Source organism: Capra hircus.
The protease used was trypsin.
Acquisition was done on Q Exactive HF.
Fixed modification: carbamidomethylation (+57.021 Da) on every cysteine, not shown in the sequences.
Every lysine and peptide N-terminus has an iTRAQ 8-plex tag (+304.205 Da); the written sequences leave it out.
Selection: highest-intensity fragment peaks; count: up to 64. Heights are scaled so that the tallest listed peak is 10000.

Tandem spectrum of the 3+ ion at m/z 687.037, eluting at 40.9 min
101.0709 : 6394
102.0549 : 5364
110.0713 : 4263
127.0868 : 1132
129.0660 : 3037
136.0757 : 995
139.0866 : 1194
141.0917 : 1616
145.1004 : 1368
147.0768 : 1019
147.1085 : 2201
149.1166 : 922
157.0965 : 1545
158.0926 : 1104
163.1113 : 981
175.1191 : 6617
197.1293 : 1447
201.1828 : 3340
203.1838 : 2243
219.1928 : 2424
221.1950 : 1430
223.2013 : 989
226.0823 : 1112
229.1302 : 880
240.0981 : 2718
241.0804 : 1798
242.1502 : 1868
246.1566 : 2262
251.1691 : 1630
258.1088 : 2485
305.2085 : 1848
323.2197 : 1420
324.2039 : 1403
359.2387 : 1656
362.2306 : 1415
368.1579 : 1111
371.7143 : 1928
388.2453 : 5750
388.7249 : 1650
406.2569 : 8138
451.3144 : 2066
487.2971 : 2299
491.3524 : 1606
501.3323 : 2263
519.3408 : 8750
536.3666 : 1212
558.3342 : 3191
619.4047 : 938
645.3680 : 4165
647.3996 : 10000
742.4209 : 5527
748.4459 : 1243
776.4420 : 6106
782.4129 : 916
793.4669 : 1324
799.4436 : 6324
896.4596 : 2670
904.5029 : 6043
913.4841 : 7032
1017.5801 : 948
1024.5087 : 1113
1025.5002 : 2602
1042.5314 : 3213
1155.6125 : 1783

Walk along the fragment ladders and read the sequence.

Precursor m/z = 687.037, charge = 3+, neutral mass = 2058.089 Da.

y ladder, read from the C-terminal end, beginning with water plus a proton (19.018):
y1 175.1191: +156.1013 = R
y2 246.1566: +71.0375 = A
y3 359.2387: +113.0821 = L/I
y4 487.2971: +128.0584 = Q
y5 558.3342: +71.0371 = A
y6 645.3680: +87.0338 = S
y7 742.4209: +97.0529 = P
y8 799.4436: +57.0227 = G
y9 913.4841: +114.0405 = N
y10 1042.5314: +129.0473 = E
y11 1155.6125: +113.0811 = L/I
Whole peptide (MH+) minus the last y ion: 903.48 = a gap of unknown composition

b ions: N-terminus first, starting mass one proton (1.007):
b1 406.2569: +405.2496 = T with the terminal +304.21
b2 519.3408: +113.0839 = L/I
b3 647.3996: +128.0588 = Q
b4 776.4420: +129.0424 = E
b5 904.5029: +128.0609 = Q
b6 1017.5801: +113.0772 = L/I

The spectrum matches TLQEQLENGPSAQLAR, whose calculated mass is 2058.101 Da. The mass differences alone cannot distinguish L from I.

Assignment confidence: 99%
What each peak is:
y1: 175.1191
y2: 246.1566
y3: 359.2387
y4: 487.2971
y5: 558.3342
y6: 645.3680
y7: 742.4209
y7++: 371.7143
y8: 799.4436
y9: 913.4841
y10: 1042.5314
y11: 1155.6125
b1: 406.2569
b2: 519.3408
b3: 647.3996
b4: 776.4420
b5: 904.5029
b6: 1017.5801
y1-NH3: 158.0926
y2-NH3: 229.1302
y8-NH3: 782.4129
y9-NH3: 896.4596
y10-H2O: 1024.5087
y10-NH3: 1025.5002
b2-H2O: 501.3323
a2: 491.3524
a3: 619.4047
a4: 748.4459
int QE-H2O: 240.0981
int LQ: 242.1502
int QE: 258.1088
Imm-Q: 101.0709
Imm-E: 102.0549